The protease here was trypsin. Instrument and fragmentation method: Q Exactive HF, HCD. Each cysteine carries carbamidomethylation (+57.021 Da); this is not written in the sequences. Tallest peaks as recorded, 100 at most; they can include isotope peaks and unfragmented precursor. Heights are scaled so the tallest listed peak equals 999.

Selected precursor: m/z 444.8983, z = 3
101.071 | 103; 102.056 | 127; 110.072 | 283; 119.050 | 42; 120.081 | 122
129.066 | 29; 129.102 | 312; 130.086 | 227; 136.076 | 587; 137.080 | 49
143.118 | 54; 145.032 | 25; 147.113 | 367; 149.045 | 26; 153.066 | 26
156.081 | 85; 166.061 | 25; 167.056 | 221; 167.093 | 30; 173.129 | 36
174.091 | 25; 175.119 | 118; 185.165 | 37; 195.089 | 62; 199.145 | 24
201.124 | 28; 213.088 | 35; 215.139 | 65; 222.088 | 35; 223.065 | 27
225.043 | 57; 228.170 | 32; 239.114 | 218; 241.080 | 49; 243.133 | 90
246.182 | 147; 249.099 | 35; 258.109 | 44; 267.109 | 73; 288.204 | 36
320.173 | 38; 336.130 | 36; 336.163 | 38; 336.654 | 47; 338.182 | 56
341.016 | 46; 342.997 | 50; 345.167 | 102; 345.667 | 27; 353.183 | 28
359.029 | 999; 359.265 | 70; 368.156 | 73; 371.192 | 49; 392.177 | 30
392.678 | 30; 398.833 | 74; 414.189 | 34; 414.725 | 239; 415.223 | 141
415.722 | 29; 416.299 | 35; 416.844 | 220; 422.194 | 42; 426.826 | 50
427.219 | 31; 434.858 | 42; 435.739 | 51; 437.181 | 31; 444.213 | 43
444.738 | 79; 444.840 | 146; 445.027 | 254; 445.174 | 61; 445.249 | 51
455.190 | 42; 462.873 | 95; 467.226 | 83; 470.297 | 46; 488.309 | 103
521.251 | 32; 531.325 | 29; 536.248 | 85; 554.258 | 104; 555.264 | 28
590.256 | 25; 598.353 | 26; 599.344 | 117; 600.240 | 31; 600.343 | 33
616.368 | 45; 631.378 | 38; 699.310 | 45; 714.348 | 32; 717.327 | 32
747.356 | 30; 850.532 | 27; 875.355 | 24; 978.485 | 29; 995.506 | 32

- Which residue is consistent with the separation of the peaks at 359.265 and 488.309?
  gap=129.044; residue=glutamate (E); residue mass=129.043

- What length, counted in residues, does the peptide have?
  Its length is 11 residues.

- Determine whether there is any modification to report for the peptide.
  No, there is none to report.

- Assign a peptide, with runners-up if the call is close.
  VTHESYQELVK
How sure: 0.99

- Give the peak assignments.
  147.113 -> y1, 246.182 -> y2, 359.265 -> y3, 488.309 -> y4, 616.368 -> y5, 995.506 -> y8, 201.124 -> b2, 338.182 -> b3, 467.226 -> b4, 554.258 -> b5, 717.327 -> b6, 129.102 -> y1-18, 130.086 -> y1-17, 228.170 -> y2-18, 470.297 -> y4-18, 598.353 -> y5-18, 599.344 -> y5-17, 978.485 -> y8-17, 320.173 -> b3-18, 536.248 -> b5-18, 699.310 -> b6-18, 414.189 -> b7-18^2, 173.129 -> a2, 353.183 -> internal-QEL-18, 368.156 -> internal-THE, 371.192 -> internal-QEL, 455.190 -> internal-THES, 101.071 -> immonium Q, 102.056 -> immonium E, 110.072 -> immonium H, 136.076 -> immonium Y, 137.080 -> immonium Y+i, 555.264 -> b5+i, 600.343 -> y5-17+i

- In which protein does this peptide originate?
  Merozoite surface protein 1 (MSP1, Q8I0U8), residues 20 to 30.